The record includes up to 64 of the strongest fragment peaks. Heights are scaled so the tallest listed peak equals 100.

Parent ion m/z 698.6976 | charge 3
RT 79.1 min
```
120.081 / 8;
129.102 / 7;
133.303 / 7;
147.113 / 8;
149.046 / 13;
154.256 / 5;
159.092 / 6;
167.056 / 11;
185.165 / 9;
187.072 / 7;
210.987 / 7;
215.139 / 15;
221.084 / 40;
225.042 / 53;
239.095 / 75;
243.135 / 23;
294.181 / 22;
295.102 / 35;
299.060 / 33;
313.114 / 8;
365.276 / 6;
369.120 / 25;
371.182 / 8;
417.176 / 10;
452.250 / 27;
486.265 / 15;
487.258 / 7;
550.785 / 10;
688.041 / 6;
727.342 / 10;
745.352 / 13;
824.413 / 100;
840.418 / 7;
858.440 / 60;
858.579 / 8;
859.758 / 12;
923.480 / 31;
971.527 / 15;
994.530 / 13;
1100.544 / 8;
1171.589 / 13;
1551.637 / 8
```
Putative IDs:
1. TPGFDVAGIIEAVGESVSAFK - fairly high
Modifications: none; Chemical formula: C95H148N22O31; Mass error: +1.4 ppm; Matched intensity: 48%; Organism: Bos taurus; Observed mass: 2093.071 Da; Cleavage: one end was not made by the enzyme
Annotation:
```
120.081 / 8 "F immonium";
129.102 / 7 "y1-18";
133.303 / 7 "unassigned";
147.113 / 8 "y1";
149.046 / 13 "unassigned";
154.256 / 5 "unassigned";
159.092 / 6 "unassigned";
167.056 / 11 "unassigned";
185.165 / 9 "unassigned";
187.072 / 7 "int GE";
210.987 / 7 "unassigned";
215.139 / 15 "int IE-28";
221.084 / 40 "unassigned";
225.042 / 53 "unassigned";
239.095 / 75 "unassigned";
243.135 / 23 "int IE";
294.181 / 22 "y2";
295.102 / 35 "unassigned";
299.060 / 33 "unassigned";
313.114 / 8 "unassigned";
365.276 / 6 "unassigned";
369.120 / 25 "unassigned";
371.182 / 8 "unassigned";
417.176 / 10 "int PGFD";
452.250 / 27 "y4";
486.265 / 15 "unassigned";
487.258 / 7 "unassigned";
550.785 / 10 "unassigned";
688.041 / 6 "unassigned";
727.342 / 10 "b8-18";
745.352 / 13 "b8";
824.413 / 100 "y8";
840.418 / 7 "b9-18";
858.440 / 60 "b9";
858.579 / 8 "unassigned";
859.758 / 12 "unassigned";
923.480 / 31 "y9";
971.527 / 15 "b10";
994.530 / 13 "y10";
1100.544 / 8 "unassigned";
1171.589 / 13 "b12";
1551.637 / 8 "unassigned"
```

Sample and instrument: Sampled organism(s): Bos taurus. Sample conditions: material: lens cortex (laser capture microdissected). enzyme=trypsin. These are HCD spectra acquired on Q Exactive Plus.